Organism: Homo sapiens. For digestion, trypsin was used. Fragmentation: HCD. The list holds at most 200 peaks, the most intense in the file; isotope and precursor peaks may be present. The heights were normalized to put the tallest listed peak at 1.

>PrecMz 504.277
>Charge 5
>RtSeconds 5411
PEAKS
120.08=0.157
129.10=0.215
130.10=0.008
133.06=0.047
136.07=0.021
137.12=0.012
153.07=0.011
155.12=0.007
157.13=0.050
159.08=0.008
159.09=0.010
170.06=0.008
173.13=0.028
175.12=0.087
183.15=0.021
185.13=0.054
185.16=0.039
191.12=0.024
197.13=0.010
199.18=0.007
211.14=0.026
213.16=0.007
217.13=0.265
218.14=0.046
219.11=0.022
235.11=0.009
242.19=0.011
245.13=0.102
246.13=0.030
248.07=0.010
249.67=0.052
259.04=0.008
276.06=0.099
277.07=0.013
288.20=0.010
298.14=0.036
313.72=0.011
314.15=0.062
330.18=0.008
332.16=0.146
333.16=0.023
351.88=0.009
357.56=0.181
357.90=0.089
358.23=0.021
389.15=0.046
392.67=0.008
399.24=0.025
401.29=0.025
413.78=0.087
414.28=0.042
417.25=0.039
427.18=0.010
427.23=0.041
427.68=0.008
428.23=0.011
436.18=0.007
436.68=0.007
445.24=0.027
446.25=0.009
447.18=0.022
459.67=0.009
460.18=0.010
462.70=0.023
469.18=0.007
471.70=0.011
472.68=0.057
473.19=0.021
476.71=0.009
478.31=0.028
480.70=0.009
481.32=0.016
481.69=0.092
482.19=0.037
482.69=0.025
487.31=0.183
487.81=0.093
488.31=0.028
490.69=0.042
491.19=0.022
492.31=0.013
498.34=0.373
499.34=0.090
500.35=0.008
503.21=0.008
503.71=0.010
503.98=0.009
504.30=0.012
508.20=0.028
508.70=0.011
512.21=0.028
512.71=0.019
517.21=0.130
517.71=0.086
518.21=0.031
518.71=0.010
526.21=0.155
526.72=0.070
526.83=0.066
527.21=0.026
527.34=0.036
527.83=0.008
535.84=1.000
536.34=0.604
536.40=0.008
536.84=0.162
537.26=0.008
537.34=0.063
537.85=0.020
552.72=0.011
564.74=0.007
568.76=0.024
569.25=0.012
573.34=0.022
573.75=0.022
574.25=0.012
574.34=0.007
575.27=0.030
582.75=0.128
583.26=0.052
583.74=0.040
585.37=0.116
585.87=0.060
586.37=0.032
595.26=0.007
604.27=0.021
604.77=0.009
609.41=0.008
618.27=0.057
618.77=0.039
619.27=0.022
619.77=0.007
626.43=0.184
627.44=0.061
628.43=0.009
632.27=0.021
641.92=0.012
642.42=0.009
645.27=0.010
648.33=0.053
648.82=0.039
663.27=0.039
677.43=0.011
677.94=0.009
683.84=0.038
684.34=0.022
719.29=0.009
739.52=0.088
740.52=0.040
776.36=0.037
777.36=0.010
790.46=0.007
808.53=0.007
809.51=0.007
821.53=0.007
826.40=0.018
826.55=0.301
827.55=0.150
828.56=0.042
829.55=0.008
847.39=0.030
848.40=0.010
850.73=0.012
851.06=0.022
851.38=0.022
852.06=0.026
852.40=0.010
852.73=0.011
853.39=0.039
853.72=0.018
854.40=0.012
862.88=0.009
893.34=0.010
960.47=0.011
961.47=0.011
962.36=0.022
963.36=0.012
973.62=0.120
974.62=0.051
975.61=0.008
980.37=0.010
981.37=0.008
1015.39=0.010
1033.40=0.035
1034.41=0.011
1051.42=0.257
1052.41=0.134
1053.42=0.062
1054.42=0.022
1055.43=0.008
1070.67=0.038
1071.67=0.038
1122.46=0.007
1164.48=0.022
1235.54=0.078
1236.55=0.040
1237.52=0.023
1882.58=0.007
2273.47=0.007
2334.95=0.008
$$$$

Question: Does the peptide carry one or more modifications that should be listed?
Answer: Yes, modified as follows: carbamidomethylation on C2 and carbamidomethylation on C6.

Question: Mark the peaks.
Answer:
175.12: y(1) +R
288.20: y(2) +L
401.29: y(3) +L
498.34: y(4) +P
249.67: y(4)++
626.43: y(5) +K
313.72: y(5)++
739.52: y(6) +I
826.55: y(7) +S
413.78: y(7)++
973.62: y(8) +F
487.31: y(8)++
1070.67: y(9) +P
535.84: y(9)++
357.56: y(9)+++
585.37: y(10)++ +V
641.92: y(11)++ +L
677.43: y(12)++ +A
276.06: b(2) +DC[+57.0215]
389.15: b(3) +I
632.27: b(5) +KD
893.34: b(7) +C[+57.0215]T
447.18: b(7)++
490.69: b(8)++ +S
1051.42: b(9) +A
526.21: b(9)++
582.75: b(10)++ +L
1235.54: b(11) +A
618.27: b(11)++
481.32: y(4)-NH3
609.41: y(5)-NH3
808.53: y(7)-H2O
478.31: y(8)-H2O++
526.83: y(9)-H2O++
481.69: b(8)-H2O++
1033.40: b(9)-H2O
517.21: b(9)-H2O++
573.75: b(10)-H2O++
248.07: a(2)
604.27: a(5)
157.13: AL-CO internal
159.08: SA internal
183.15: PL-CO internal
185.13: AL internal
185.16: LV-CO internal
197.13: VP internal
211.14: PL internal
213.16: LV internal
217.13: PF-CO internal
235.11: FS internal
242.19: IK internal
245.13: PF internal
314.15: PFS-H2O internal
332.16: PFS internal
445.24: PFSI internal
573.34: PFSIK internal
120.08: imm F
218.14: PF-CO internal isotope
246.13: PF internal isotope
277.07: b(2) isotope
333.16: PFS internal isotope
357.90: y(9)+++ isotope
358.23: y(9)+++ 2nd isotope
414.28: y(7)++ isotope
446.25: PFSI internal isotope
482.19: b(8)-H2O++ isotope
487.81: y(8)++ isotope
488.31: y(8)++ 2nd isotope
491.19: b(8)++ isotope
499.34: y(4) isotope
500.35: y(4) 2nd isotope
517.71: b(9)-H2O++ isotope
518.21: b(9)-H2O++ 2nd isotope
518.71: b(9)-H2O++ 3rd isotope
526.72: b(9)++ isotope
527.34: y(9)-H2O++ isotope
536.34: y(9)++ isotope
536.84: y(9)++ 2nd isotope
537.34: y(9)++ 3rd isotope
574.25: b(10)-H2O++ isotope
574.34: PFSIK internal isotope
583.26: b(10)++ isotope
585.87: y(10)++ isotope
586.37: y(10)++ 2nd isotope
627.44: y(5) isotope
642.42: y(11)++ isotope
740.52: y(6) isotope
827.55: y(7) isotope
828.56: y(7) 2nd isotope
974.62: y(8) isotope
1034.41: b(9)-H2O isotope
1052.41: b(9) isotope
1053.42: b(9) 2nd isotope
1054.42: b(9) 3rd isotope
1071.67: y(9) isotope
1236.55: b(11) isotope

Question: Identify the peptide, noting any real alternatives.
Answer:
#1 DC[+57.0215]IKDC[+57.0215]TSALALVPFSIKPLLR, high, 99%